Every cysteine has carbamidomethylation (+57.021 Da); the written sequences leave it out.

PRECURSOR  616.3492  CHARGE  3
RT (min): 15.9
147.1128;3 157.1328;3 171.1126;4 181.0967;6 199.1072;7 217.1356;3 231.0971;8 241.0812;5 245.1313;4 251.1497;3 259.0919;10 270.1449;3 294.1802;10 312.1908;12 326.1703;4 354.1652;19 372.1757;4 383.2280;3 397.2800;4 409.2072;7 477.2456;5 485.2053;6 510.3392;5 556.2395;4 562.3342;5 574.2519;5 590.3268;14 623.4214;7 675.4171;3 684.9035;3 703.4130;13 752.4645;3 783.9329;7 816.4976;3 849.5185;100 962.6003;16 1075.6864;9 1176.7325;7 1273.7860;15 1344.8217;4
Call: EELMAPTLLPELHLLK
Match probability: 99%
Modified residues: none
Chemical formula: C85H143N19O24S
Theoretical neutral mass: 1846.0274 Da
Precursor mass error: -0.9 ppm
Matched intensity: 89%
Cleavages seen: 12 of 15
Residues whose order the peaks leave open: H13-L15
Peaks accounted for:
* 147.11 = y1
* 171.11 = internal PT-CO
* 181.10 = internal PT-H2O
* 199.11 = internal PT
* 217.14 = internal LM-CO
* 231.10 = a2
* 241.08 = b2-H2O
* 245.13 = internal LM
* 251.15 = internal LH
* 259.09 = b2
* 270.14 = internal APT
* 294.18 = internal PTL-H2O
* 312.19 = internal PTL
* 354.17 = b3-H2O
* 372.18 = b3
* 383.23 = internal APTL
* 477.25 = internal PELH
* 485.21 = b4-H2O
* 510.34 = y4
* 556.24 = b5-H2O
* 574.25 = b5
* 590.33 = internal PELHL
* 623.42 = y5
* 703.41 = internal PELHLL
* 752.46 = y6
* 849.52 = y7
* 962.60 = y8
* 1075.69 = y9
* 1176.73 = y10
* 1273.79 = y11
* 1344.82 = y12

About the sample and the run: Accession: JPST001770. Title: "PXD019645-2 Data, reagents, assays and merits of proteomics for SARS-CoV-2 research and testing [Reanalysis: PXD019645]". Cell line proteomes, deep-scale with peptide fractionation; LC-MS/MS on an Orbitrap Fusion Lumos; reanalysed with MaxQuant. Protein cleavage by trypsin. Instrument used: Orbitrap Fusion Lumos.